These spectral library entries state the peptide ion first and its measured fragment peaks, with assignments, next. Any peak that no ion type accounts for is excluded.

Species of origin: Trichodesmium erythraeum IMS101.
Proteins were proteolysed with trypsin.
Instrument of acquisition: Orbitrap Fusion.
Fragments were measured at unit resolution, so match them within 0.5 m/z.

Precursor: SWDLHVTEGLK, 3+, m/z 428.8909
<peaks>
147.12  79 (y1+)
159.11  64 (immonium W)
246.09  100 (a2+)
260.16  35 (y2+)
274.12  34 (b2+ or y5++)
317.23  81 (y3+)
392.17  83 (y7++)
420.21  17 (b7++)
446.23  35 (y4+)
547.29  89 (y5+)
548.28  41 (y5+ isotope)
646.39  86 (y6+)
647.37  46 (y6+ isotope)
783.38  41 (y7+)
</peaks>
Est. probability: 0.99

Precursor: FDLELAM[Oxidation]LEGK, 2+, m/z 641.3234
<peaks>
147.07  42 (y1+)
204.15  38 (y2+)
235.12  86 (a2+)
263.11  96 (b2+)
333.18  47 (y3+)
358.16  38 (b3-H2O+)
376.17  53 (b3+)
446.28  43 (y4+)
510.23  44 (y9++)
593.24  44 (y5+)
664.30  69 (y6+)
777.38  100 (y7+)
778.42  45 (y7+ isotope)
818.37  30 (b7-H2O+)
906.41  77 (y8+)
907.54  27 (y8+ isotope)
1019.48  32 (y9+)
</peaks>
Est. probability: 0.99

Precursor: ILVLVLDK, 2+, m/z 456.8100
<peaks>
147.05  47 (y1+)
199.20  100 (a2+)
227.17  67 (b2+)
244.16  17 (y2-H2O+)
262.14  61 (y2+)
326.23  17 (b3+)
375.17  82 (y3+)
376.14  20 (y3+ isotope)
474.23  37 (y4+)
587.38  34 (y5+)
686.44  43 (y6+)
799.66  31 (y7+)
</peaks>
Est. probability: 0.99